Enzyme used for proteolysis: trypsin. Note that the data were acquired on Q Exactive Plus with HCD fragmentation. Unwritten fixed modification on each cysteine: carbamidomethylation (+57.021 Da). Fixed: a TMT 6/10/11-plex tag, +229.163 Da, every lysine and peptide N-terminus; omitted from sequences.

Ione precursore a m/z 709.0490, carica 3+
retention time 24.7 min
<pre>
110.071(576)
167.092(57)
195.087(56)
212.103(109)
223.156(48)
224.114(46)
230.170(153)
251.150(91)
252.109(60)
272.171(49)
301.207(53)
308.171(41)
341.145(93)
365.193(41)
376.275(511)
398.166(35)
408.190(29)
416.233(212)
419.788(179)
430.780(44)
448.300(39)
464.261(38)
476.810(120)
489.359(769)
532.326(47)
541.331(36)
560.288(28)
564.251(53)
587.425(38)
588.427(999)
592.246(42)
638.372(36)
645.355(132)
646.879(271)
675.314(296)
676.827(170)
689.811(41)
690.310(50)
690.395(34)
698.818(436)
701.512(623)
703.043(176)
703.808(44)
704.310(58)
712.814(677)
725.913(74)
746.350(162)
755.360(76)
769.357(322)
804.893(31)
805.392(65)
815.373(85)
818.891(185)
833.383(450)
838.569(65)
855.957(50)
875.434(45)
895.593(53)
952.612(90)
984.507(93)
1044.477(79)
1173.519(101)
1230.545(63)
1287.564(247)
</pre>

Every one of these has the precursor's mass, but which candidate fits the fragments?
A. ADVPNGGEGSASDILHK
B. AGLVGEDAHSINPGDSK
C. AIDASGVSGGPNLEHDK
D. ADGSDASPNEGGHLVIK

D.

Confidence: 0.99
Interpreted peaks:
imm(H)	110.071
int GH-CO	167.092
int GH	195.087
int PN	212.103
int HL-CO	223.156
cleaved tag	230.170
int HL	251.150
int GGH	252.109
b1+	301.207
int GHL	308.171
int PNE	341.145
int GGHL	365.193
y1+	376.275
int PNEG	398.166
b2+	416.233
y5++	419.788
y6++	448.300
y7++	476.810
y2+	489.359
y8-H2O++	532.326
y8++	541.331
b4+	560.288
y3+	588.427
int PNEGGH	592.246
y10-NH3++	638.372
y10++	646.879
b5+	675.314
y11++	690.395
y4+	701.512
parent-H2O+++	703.043
b13-H2O++	703.808
b13-H2O++ isotope	704.310
b13++	712.814
y12++	725.913
b6+	746.350
b14++	769.357
a7+	805.392
b7-H2O+	815.373
b15++	818.891
b7+	833.383
y5+	838.569
b16++	875.434
y6+	895.593
y7+	952.612
b9+	1044.477
b10+	1173.519
b11+	1230.545
b12+	1287.564